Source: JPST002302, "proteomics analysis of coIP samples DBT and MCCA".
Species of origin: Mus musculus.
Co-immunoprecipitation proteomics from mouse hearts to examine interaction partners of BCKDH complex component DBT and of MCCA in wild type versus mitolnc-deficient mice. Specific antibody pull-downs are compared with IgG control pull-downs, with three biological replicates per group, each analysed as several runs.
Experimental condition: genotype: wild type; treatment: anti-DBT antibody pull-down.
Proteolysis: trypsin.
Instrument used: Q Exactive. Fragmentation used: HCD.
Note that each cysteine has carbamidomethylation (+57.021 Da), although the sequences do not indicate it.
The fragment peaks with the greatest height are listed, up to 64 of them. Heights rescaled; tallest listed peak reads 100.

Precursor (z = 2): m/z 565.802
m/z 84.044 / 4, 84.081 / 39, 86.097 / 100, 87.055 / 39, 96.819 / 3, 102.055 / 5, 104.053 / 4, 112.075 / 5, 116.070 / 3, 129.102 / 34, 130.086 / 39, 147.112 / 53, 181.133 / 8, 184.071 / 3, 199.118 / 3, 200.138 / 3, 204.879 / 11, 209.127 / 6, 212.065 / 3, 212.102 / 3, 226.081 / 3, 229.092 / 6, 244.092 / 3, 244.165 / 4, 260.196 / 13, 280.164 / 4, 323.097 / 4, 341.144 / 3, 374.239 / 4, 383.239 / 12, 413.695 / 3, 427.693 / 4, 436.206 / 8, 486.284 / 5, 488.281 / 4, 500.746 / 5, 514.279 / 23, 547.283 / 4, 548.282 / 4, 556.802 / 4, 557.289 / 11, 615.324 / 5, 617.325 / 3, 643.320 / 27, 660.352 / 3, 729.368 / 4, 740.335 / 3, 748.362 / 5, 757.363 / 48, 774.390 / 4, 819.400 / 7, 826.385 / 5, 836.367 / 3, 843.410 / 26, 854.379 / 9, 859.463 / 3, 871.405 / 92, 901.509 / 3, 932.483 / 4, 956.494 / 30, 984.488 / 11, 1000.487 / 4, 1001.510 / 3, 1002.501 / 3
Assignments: y1 +K 147.112; y2 +I 260.196; y3 +N 374.239; y4 +N 488.281; y5 +E 617.325; y6 +M 748.362; y7 +A 819.400; y8 +L 932.483; b1 +[Acetyl]-R 199.118; b3 +LA 383.239; b4 +M 514.279; b5 +E 643.320; b6 +N 757.363; b7 +N 871.405; b7++ 436.206; b8 +I 984.488; y1-H2O 129.102; y1-NH3 130.086; b6-NH3 740.335; b7-NH3 854.379; b7-NH3++ 427.693; a4 486.284; a5 615.324; a6 729.368; a7 843.410; a8 956.494; precursor-NH3++ 557.289; internal-EN-H2O 226.081; internal-NN 229.092; internal-EN 244.092; immonium E-H2O 84.044; immonium K-NH3 84.081; immonium L/I 86.097; immonium N 87.055; immonium E 102.055; immonium M 104.053
Sequence: [Acetyl]-RLAMENNIK, very likely
Modifications: acetylation on the N-terminus | Chemical formula: C47H83N15O15S | Theoretical neutral mass: 1129.5914 Da | Share of listed intensity explained: 86% | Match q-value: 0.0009 | Source protein: Lipoamide acyltransferase component of branched-chain alpha-keto acid dehydrogenase complex, mitochondrial (Dbt, P53395) | Taxon: Mus musculus | Neutral mass: 1129.589 Da | Residues the ladder does not order: none